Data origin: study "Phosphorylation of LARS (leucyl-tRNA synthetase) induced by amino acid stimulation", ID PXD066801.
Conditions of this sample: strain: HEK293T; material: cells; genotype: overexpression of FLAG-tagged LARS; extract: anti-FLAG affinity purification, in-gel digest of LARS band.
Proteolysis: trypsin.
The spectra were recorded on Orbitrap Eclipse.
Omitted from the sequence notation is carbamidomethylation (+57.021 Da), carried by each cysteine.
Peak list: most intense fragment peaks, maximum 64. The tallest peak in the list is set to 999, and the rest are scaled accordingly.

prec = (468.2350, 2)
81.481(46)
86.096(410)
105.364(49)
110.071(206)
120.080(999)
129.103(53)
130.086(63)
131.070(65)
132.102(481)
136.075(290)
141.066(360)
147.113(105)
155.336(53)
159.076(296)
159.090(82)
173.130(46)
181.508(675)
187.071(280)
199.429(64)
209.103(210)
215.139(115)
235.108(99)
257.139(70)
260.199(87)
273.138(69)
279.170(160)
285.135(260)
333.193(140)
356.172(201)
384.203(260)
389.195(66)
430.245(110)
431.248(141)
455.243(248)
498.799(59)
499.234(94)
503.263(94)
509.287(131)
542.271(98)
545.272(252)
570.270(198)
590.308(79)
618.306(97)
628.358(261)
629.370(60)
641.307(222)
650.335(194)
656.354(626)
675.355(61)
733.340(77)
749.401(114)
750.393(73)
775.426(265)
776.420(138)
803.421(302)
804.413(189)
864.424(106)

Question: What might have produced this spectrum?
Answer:
* ADVFHAYL, probability 99%

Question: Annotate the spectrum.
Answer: 132.102 [y1] | 503.263 [y4] | 650.335 [y5] | 749.401 [y6] | 864.424 [y7] | 187.071 [b2] | 570.270 [b5] | 641.307 [b6] | 159.076 [a2] | 542.271 [a5] | 356.172 [int. FHA] | 384.203 [int. VFH] | 455.243 [int. VFHA] | 499.234 [int. DVFH] | 86.096 [imm. L/I] | 110.071 [imm. H] | 120.080 [imm. F] | 136.075 [imm. Y]

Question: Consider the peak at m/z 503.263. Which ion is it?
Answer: m/z 503.263 represents y4, namely the last 4 residues (HAYL), charge 1+.

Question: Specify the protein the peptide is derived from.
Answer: Cullin-associated NEDD8-dissociated protein 1 (CAND1, Q86VP6), residues 392 to 399.

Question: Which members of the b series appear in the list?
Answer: b2, b5 and b6.